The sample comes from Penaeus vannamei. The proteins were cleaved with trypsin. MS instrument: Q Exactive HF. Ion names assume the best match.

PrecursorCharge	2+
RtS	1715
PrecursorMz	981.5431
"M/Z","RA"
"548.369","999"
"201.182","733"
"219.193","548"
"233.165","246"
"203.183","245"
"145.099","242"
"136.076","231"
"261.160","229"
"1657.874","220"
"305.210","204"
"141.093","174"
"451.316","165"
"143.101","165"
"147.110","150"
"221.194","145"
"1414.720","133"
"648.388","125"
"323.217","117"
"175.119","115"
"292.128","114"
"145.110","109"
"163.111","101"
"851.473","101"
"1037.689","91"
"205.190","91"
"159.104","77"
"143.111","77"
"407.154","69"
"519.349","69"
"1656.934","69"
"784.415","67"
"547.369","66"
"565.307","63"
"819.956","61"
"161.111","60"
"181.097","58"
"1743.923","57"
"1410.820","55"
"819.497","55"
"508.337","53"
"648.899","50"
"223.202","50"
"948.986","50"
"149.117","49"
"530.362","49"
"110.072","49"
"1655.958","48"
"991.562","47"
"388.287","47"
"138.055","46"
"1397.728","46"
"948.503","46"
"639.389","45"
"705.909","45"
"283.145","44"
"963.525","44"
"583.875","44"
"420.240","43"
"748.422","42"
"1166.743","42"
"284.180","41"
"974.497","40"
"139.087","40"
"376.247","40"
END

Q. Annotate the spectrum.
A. y1 +K[+304.2054] = 451.316; y2 +P = 548.369; y4 +GK[+304.2054] = 1037.689; y5 +E = 1166.743; y5^2 = 583.875; y6^2 +E = 648.388; y7 +D = 1410.820; y7^2 = 705.909; y9^2 +YQ = 851.473; b2 +LF = 261.160; b9 = 1414.720; y2-18 = 530.362; y6-18^2 = 639.389; a2 = 233.165; int YQD = 407.154; Y immonium = 136.076

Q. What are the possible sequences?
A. LFYQDEEGK[+304.2054]PK[+304.2054]
Match confidence: 99%

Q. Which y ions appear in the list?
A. y1, y2, y4, y5, y6, y7 and y9.

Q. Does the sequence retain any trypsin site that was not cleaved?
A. Count: 0.